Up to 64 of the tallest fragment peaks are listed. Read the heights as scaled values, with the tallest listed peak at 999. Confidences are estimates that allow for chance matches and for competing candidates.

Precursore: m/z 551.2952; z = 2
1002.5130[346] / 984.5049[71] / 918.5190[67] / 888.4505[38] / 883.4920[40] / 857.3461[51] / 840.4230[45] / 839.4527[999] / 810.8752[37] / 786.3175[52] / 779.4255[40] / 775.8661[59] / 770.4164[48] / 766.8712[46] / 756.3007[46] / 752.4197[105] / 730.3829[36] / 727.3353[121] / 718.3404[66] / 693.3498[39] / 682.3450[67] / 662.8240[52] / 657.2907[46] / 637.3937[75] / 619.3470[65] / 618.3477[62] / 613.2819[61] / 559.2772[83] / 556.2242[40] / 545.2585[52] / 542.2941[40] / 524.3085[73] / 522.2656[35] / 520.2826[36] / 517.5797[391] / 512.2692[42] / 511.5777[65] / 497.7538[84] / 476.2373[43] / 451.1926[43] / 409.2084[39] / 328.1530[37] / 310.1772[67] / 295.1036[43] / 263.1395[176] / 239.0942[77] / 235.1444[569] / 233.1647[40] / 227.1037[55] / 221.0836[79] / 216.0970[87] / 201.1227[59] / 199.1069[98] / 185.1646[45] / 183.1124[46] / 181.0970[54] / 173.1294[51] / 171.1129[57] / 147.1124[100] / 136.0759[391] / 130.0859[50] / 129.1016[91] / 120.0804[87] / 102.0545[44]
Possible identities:
1. VYSDITLYK - almost certain
Calculated monoisotopic mass: 1100.5754 Da
Share of listed intensity explained: 50%
Cleavages seen: 7 of 8
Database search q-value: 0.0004
Source protein: Protein CFAP144P1 (CFAP144P1, Q6ZVS7)
Position in protein: 114-122
Species: Homo sapiens
Order not fixed by the main ion series: T6-L7
Matched peaks: 147.1124 y1; 310.1772 y2; 524.3085 y4; 637.3937 y5; 752.4197 y6; 839.4527 y7; 1002.5130 y8; 263.1395 b2; 129.1016 y1-18; 130.0859 y1-17; 984.5049 y8-18; 235.1444 a2; 542.2941 p-18^2; 136.0759 imm(Y)

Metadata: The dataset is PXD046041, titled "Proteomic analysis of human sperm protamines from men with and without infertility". The biological material was derived from Homo sapiens. Sample details: material: sperm; extract: acid-extracted protamines, gel bands of protamine 1 and 2. Protease for the digest: trypsin. The mass spectrometer used for acquisition was Orbitrap Fusion Lumos.